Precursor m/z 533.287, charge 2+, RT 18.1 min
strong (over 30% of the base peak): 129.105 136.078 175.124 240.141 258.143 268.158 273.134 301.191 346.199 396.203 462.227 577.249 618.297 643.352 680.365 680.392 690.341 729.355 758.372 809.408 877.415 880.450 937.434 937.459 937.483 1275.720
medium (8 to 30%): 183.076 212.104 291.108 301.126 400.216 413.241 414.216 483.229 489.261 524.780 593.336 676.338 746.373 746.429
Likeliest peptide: KGAESYVGVR 99%
PTMs: none
Molecular formula: C46H76N14O15
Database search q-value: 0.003
Protein match: Centriolin (Cntrl, A2AL36)
Protein positions: 72-81
Measured neutral mass: 1064.559 Da
Residues whose order the peaks leave open: Y6-R10
Fragment ions: 593.336 [y5] | 680.365 [y6] | 809.408 [y7] | 880.450 [y8] | 937.483 [y9] | 413.241 [y4-NH3] | 396.203 [y7-H2O++] | 618.297 [b6-H2O] | 524.780 [parent-NH3++] | 136.078 [immonium Y]

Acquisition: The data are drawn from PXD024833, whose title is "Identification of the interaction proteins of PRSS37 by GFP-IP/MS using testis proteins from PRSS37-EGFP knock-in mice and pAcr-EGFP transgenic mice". Organism: Mus musculus. Sample conditions: material: testis; genotype: pAcr-EGFP transgenic; extract: anti-GFP immunoprecipitation. Peptides were generated by digestion with trypsin. Measurements were performed with TripleTOF 5600 as the instrument.